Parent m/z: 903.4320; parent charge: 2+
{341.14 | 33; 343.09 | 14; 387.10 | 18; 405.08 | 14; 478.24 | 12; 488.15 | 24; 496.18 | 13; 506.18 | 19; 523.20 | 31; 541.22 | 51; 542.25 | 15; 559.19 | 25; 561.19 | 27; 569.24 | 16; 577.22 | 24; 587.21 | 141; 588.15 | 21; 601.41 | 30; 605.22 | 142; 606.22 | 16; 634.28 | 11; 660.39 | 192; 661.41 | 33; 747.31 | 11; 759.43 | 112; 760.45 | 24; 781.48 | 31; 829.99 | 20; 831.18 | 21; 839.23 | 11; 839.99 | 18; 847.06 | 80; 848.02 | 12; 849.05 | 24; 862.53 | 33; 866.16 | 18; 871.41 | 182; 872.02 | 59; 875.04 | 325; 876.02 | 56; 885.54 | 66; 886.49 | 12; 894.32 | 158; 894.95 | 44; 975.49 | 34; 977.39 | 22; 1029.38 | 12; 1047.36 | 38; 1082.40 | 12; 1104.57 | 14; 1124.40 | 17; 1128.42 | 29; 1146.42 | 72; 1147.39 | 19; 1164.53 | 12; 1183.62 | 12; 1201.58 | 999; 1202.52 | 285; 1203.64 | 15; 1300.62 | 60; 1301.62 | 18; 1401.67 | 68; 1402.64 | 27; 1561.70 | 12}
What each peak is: 660.39: y5, 759.43: y6 +V, 975.49: y8 +TD, 1201.58: y10 +PE, 601.41: y10^2, 1300.62: y11 +V, 1401.67: y12 +T, 781.48: y13^2 +C[Carbamidomethyl], 506.18: b4, 605.22: b5 +V, 831.18: b7 +PE, 1047.36: b9 +TD, 1146.42: b10 +V, 387.10: b3-18, 488.15: b4-18, 587.21: b5-18, 1029.38: b9-18, 1128.42: b10-18, 577.22: a5, 894.32: parent-18^2, 606.22: b5 13C, 661.41: y5 13C, 760.45: y6 13C, 1147.39: b10 13C, 1202.52: y10 13C, 1301.62: y11 13C, 1402.64: y12 13C
Assignment: M[Oxidation]PC[Carbamidomethyl]TVPETDVPQLFR
Reliability: 0.99
Close rivals: nothing close
PTMs: oxidation on M1 and carbamidomethylation on C3; Mass error: +0.4 ppm; Bond coverage: 7 of 14; Precursor neutral mass: 1804.849 Da; Residues whose order the peaks leave open: M1-P2, P6-E7, T8-D9, P11-R15

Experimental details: Experimental condition: run type: standard; material: synthetic tryptic peptide pool. The instrument was Orbitrap Fusion ETD, and the fragmentation method was CID. Low-resolution MS/MS; allow 0.5 m/z on fragment masses. Sample: chemically synthesised peptides.